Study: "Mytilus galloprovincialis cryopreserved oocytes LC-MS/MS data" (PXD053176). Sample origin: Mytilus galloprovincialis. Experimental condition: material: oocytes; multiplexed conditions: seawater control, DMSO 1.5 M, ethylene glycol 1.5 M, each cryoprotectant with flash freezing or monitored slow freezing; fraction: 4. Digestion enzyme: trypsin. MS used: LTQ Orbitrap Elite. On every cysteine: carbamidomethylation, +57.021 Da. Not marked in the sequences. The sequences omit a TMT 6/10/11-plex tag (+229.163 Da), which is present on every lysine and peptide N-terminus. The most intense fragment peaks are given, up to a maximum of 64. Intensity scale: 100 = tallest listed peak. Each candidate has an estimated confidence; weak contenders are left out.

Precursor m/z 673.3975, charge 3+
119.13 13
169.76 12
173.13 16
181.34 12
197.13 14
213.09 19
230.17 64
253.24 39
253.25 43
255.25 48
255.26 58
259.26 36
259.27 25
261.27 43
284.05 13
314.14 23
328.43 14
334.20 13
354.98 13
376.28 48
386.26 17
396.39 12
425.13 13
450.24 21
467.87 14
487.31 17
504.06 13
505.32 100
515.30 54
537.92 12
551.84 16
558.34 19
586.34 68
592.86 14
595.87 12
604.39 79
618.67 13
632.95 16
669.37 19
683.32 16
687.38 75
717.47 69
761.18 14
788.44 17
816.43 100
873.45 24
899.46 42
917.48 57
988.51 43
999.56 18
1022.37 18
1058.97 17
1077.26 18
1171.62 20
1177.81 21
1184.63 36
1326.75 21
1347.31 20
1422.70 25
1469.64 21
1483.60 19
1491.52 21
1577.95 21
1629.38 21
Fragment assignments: 376.28 = y1, 505.32 = y2, 604.39 = y3, 717.47 = y4, 386.26 = b2, 515.30 = b3, 586.34 = b4, 687.38 = b5, 816.43 = b6, 917.48 = b7, 988.51 = b8, 669.37 = b5-H2O, 899.46 = b7-H2O, 1184.63 = b10-H2O, 487.31 = a3, 558.34 = a4, 788.44 = a6, 230.17 = tag ion
Shortlist:
  VGEATETALTVLVEK [0.99]
Chemical formula: C84[13C]8H158N18[15N]2O29
Theoretical neutral mass: 2017.1713 Da
Mass error: -0.3 ppm
Intensity explained: 50%
Protein's organism: Mytilus galloprovincialis
Order taken from the database: V1-G2, L9-V11